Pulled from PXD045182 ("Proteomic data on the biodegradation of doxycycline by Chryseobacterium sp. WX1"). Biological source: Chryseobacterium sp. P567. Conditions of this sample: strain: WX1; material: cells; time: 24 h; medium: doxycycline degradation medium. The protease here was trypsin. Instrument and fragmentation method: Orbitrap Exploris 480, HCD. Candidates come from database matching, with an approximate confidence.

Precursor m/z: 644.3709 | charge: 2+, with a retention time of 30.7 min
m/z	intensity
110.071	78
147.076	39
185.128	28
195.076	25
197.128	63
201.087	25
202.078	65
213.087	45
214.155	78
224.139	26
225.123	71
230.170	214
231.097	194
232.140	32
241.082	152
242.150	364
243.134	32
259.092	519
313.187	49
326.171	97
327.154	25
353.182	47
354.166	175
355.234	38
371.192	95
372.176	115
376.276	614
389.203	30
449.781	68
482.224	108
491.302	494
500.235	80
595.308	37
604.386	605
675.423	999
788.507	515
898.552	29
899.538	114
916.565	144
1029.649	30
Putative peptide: EEIQLALDK(+229.16)
ID confidence: tentative, 50%
Alternative assignments: EEIQIALDK(+229.16) (tentative, 50%)
The I/L forms fit the peaks equally well.
Measured neutral mass: 1286.727 Da
Labelled peaks (best match):
int. LA	185.128
int. IQ-CO	214.155
int. EI-H2O	225.123
tag ion	230.170
a2	231.097
b2-H2O	241.082
int. IQ	242.150
int. EI	243.134
b2	259.092
int. QLA	313.187
int. EIQ-H2O	353.182
b3-H2O	354.166
int. IQL	355.234
int. EIQ	371.192
b3	372.176
y1	376.276
y6-H2O++	449.781
b4-H2O	482.224
y2	491.302
b4	500.235
b5-H2O	595.308
y3	604.386
y4	675.423
y5	788.507
y6-H2O	898.552
y6-NH3	899.538
y6	916.565
y7	1029.649